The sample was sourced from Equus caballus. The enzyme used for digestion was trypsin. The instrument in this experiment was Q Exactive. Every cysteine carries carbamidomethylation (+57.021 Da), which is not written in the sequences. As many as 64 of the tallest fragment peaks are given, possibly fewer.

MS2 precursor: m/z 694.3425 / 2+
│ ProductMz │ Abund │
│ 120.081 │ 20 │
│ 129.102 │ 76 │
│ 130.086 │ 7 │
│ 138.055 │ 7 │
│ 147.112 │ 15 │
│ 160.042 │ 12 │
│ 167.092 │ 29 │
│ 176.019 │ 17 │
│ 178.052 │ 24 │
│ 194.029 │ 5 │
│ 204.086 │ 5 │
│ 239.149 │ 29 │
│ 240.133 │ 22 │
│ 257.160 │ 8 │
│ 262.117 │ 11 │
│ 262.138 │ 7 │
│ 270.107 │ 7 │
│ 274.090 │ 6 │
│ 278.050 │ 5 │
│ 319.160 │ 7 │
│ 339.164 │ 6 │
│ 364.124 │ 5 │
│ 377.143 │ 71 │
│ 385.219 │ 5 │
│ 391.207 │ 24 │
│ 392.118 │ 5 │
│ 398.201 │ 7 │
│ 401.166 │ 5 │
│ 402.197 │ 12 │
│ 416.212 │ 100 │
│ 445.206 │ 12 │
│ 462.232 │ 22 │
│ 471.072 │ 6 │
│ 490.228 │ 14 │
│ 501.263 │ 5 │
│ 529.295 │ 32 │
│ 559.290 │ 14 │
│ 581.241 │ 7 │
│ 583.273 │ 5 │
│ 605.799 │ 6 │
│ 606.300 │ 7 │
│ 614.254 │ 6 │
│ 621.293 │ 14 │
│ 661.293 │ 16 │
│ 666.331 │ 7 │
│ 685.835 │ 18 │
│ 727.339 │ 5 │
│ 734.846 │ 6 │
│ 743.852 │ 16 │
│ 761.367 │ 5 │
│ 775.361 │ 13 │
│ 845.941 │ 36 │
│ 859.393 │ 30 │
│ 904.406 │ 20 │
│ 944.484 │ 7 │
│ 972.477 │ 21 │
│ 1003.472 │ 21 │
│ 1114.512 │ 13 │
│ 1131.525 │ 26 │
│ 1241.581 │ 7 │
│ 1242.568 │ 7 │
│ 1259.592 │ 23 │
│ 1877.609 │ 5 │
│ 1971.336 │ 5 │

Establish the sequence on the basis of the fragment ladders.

The precursor is at m/z 694.3425, its charge is 2+, and its neutral mass is 1386.670 Da.

y series, read from the C-terminus, beginning at water plus a proton (19.018):
y1 147.112: +128.094 = K
y2 262.138: +115.026 = D
y3 319.160: +57.022 = G
y4 416.212: +97.052 = P
y5 529.295: +113.083 = L/I
y7 775.361: +246.066 = a mass that would fit D + M
y8 904.406: +129.045 = E
y9 1003.472: +99.066 = V
y10 1131.525: +128.053 = Q
y11 1259.592: +128.067 = Q
From the last y ion to the intact peptide (MH+): 128.09 = K

b-ion ladder, read starting at the N-terminus, from a single proton (1.007):
b2 257.160: +256.153 = a mass that would fit K + Q
b3 385.219: +128.059 = Q
b? 859.393: +474.174 = a gap (residues unknown)
b? 972.477: +113.084 = L/I
b? 1241.581: +269.104 = a gap (residues unknown)
What is left from the last b ion to MH+ less water: 128.09 = K

These steps get as far as KQQVE[gap 246.066]LPGDK, leaving the gaps open. Any L could be I.

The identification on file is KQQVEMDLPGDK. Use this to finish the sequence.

- MD: calculated 246.067, observed 246.066
Calculated mass 1386.681 Da; observed 1386.670 Da.

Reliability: confident, 99%
Ions assigned: y4+ = 416.212, y1-H2O+ = 129.102, y5+ = 529.295, b7+ = 859.393, b2-H2O+ = 239.149, y10+ = 1131.525, y11+ = 1259.592, b2-NH3+ = 240.133, b8+ = 972.477, y9+ = 1003.472, y8+ = 904.406, precursor-NH3++ = 685.835, y1+ = 147.112, b11++ = 621.293, y10-NH3+ = 1114.512, y7+ = 775.361, b2+ = 257.160, y3+ = 319.160, a8+ = 944.484, b11+ = 1241.581, y4-H2O+ = 398.201, PGD internal = 270.107, y11-NH3+ = 1242.568, y1-NH3+ = 130.086, y2+ = 262.138, b6-NH3+ = 727.339, b3+ = 385.219